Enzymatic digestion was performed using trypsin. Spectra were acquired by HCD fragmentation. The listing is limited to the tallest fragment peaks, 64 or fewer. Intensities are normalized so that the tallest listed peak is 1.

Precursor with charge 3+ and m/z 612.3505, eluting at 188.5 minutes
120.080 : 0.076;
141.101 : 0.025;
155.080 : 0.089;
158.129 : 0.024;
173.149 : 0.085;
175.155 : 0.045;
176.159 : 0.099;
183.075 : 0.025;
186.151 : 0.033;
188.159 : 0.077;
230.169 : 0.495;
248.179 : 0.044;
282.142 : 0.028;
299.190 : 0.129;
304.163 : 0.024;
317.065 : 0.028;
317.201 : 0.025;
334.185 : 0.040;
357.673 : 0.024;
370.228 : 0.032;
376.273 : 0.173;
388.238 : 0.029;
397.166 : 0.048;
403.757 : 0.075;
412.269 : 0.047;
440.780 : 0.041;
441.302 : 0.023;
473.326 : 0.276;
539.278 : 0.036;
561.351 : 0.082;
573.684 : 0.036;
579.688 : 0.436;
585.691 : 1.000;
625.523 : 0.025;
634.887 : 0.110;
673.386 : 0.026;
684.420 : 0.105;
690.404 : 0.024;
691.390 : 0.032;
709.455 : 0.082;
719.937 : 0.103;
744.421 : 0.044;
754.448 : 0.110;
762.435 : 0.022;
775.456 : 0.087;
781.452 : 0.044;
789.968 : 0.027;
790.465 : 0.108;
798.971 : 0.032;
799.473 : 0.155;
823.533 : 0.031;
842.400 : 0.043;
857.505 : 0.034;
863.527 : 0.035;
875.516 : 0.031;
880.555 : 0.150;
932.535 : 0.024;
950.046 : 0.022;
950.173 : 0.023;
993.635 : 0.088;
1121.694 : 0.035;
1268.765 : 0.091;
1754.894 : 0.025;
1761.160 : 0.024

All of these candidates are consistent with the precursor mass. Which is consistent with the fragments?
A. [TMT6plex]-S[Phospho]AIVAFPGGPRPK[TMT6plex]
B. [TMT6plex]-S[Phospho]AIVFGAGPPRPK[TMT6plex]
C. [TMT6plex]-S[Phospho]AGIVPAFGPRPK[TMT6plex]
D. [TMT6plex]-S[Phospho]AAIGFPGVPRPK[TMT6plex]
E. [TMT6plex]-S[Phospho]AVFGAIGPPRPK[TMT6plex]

Answer: E
Looking at matched b and y ions, we get 5 for A, 9 for B, 5 for C, 5 for D and 15 for E.

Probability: 99%
Interpreted peaks:
120.080: immonium F
155.080: int(GP)
230.169: tag ion
304.163: int(VFG)
370.228: b2-H3PO4
376.273: y1
397.166: b1
403.757: y5-NH3²⁺
412.269: y5²⁺
440.780: y6²⁺
473.326: y2
539.278: a3
561.351: y9²⁺
579.688: prec-H3PO4³⁺
634.887: y10²⁺
673.386: b5-H3PO4
684.420: y11²⁺
709.455: y4-NH3
719.937: y12²⁺
744.421: b6-H3PO4
823.533: y5
842.400: b6
857.505: b7-H3PO4
863.527: y6-NH3
880.555: y6
993.635: y7
1121.694: y9
1268.765: y10